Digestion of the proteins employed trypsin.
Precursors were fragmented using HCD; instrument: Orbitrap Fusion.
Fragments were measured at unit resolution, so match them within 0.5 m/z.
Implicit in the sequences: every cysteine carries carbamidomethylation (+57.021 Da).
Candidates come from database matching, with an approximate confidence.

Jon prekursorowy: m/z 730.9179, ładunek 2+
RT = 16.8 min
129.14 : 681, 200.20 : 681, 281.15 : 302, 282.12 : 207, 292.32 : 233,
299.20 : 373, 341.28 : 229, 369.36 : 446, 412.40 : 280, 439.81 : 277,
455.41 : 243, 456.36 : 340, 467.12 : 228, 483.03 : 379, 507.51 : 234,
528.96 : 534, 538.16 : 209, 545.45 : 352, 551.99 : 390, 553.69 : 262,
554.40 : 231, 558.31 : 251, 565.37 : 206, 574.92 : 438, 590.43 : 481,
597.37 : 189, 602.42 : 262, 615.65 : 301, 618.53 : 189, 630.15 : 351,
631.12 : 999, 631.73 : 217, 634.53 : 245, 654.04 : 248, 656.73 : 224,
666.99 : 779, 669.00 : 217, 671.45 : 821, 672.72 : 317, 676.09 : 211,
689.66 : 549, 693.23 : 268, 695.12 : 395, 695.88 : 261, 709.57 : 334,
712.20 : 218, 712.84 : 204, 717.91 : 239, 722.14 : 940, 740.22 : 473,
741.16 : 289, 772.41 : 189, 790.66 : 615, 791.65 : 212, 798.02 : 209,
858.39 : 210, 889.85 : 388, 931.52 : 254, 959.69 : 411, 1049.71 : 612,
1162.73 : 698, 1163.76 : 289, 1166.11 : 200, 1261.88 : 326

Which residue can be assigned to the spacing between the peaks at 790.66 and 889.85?
The difference is 99.19, which corresponds to valine (V), residue mass 99.07.

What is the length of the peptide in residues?
It has 15 residues.

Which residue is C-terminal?
The residue is lysine (K).

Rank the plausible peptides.
AKVLCVTSGKGGVGK - 99%

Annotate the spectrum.
- 545.45: y6
- 602.42: y7
- 689.66: y8
- 790.66: y9
- 889.85: y10
- 1049.71: y11
- 1162.73: y12
- 1261.88: y13
- 631.73: y13^2
- 200.20: b2
- 299.20: b3
- 412.40: b4
- 671.45: b6
- 772.41: b7
- 129.14: y1-H2O
- 281.15: b3-H2O
- 554.40: b5-H2O
- 722.14: p-H2O^2
- 791.65: y9 iso1
- 1163.76: y12 iso1